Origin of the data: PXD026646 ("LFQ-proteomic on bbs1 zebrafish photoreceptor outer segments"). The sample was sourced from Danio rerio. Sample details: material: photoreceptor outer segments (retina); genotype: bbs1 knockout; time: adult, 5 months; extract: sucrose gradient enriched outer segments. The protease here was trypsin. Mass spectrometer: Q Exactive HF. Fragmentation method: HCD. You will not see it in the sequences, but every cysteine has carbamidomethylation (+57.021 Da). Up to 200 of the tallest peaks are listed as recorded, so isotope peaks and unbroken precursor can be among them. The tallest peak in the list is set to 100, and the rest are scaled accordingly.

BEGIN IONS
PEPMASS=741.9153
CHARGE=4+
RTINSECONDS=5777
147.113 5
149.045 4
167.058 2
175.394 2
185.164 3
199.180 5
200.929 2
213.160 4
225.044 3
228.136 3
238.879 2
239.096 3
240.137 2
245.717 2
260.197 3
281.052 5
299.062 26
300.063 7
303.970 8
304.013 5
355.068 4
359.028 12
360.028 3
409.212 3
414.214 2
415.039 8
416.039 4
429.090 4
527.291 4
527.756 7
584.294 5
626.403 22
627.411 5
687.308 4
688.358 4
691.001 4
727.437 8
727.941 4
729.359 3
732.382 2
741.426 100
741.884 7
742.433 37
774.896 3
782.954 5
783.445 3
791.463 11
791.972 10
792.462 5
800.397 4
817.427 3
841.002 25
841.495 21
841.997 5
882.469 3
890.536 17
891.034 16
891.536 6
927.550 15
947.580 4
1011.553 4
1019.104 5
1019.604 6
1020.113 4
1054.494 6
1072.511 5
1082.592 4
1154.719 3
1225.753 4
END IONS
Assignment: LYHISDAQGSLVVQEVAVKPLTQDLLK 0.99
Modified residues: none
Elemental formula: C134H222N34O41
Calculated monoisotopic mass: 2963.6332 Da
Bonds covered: 14 of 26
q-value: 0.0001
Precursor neutral mass: 2963.632 Da
Stretches of unproven order: L1-H3, I4-D6, G9-S10, E15-V16, V18-K19, P20-L25
Annotated peaks:
y1: 147.11
y2: 260.20
y8: 927.55
y10: 1154.72
y11: 1225.75
y13^2+: 727.44
y14^2+: 791.46
y15^2+: 841.00
y16^2+: 890.54
y19^2+: 1019.10
b3: 414.21
b6: 729.36
b7: 800.40
b10: 1072.51
y14-17^2+: 782.95
b10-18: 1054.49
b10-18^2+: 527.76
b11-18^2+: 584.29
LV-28 internal: 185.16
LV internal: 213.16
VQ internal: 228.14
y13^2+ M+1: 727.94
y16^2+ M+1: 891.03
y16^2+ M+2: 891.54
y19^2+ M+1: 1019.60
y19^2+ M+2: 1020.11